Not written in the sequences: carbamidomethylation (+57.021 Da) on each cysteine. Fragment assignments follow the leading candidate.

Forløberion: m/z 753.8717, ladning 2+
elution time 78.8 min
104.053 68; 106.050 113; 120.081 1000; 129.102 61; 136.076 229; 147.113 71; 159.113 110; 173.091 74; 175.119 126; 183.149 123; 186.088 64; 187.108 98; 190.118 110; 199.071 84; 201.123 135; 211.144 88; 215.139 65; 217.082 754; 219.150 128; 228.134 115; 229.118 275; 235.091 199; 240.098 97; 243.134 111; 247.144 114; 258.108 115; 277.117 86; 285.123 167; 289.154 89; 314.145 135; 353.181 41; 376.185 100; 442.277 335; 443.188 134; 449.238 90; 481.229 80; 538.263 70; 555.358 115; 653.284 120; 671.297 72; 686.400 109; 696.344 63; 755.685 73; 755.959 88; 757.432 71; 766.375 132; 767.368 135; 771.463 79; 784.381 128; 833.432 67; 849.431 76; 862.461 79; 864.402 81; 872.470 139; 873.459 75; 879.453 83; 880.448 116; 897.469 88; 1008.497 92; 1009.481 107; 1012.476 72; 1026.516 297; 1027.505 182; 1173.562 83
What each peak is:
  106.050 y1 +S
  235.091 y2 +E
  481.229 y4 +FV
  258.108 b2 +EQ
  671.297 b6
  784.381 b7 +L
  897.469 b8 +L
  1026.516 b9 +E
  1173.562 b10 +F
  217.082 y2-H2O
  240.098 b2-H2O
  353.181 b3-H2O
  538.263 b5-H2O
  653.284 b6-H2O
  766.375 b7-H2O
  767.368 b7-NH3
  879.453 b8-H2O
  880.448 b8-NH3
  1008.497 b9-H2O
  1009.481 b9-NH3
  186.088 int. NA
  201.123 int. DL-CO
  215.139 int. LE-CO
  219.150 int. FV-CO
  228.134 int. LN
  229.118 int. DL
  243.134 int. LE
  247.144 int. FV
  277.117 int. EF
  376.185 int. EFV
  120.081 immonium F
Candidates:
* EQLNADLLEFVES [0.99]
Mods: none
Elemental formula: C66H103N15O25
Backbone bonds with an ion: 8 of 12
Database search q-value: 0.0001
Order not shown by the fragments: E1-Q2, L3-D6

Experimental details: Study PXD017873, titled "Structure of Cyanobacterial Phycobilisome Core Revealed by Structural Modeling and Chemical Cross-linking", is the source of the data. The sample was taken from Synechocystis sp. PCC 6803 substr. GT-S. The sample: treatment: BS3 chemical cross-linking. The protease used was trypsin. Instrument for these spectra: Q Exactive HF.